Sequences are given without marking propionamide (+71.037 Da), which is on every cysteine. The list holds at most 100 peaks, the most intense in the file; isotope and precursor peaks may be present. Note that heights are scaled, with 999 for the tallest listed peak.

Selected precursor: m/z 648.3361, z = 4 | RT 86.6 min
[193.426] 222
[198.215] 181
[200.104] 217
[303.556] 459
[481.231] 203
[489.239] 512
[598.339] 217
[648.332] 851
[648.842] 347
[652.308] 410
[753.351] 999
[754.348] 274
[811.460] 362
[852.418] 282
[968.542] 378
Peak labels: 753.351 (y6), 648.332 (p^4+), 489.239 (y4), 652.308 (y5), 811.460 (b9), 852.418 (y7), 754.348 (y6 13C), 200.104 (QA internal)
Peptide call: IGIASQALGIAQAALDCAVTYAENR, 0.60

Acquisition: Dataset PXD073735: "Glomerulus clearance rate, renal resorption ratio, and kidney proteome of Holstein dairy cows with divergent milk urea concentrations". Derived from Bos taurus. Recorded for this sample: strain: German Holstein; material: kidney cortex and medulla; medium: total mixed ration, 15% crude protein. Protease: trypsin. MS used: Q Exactive HF.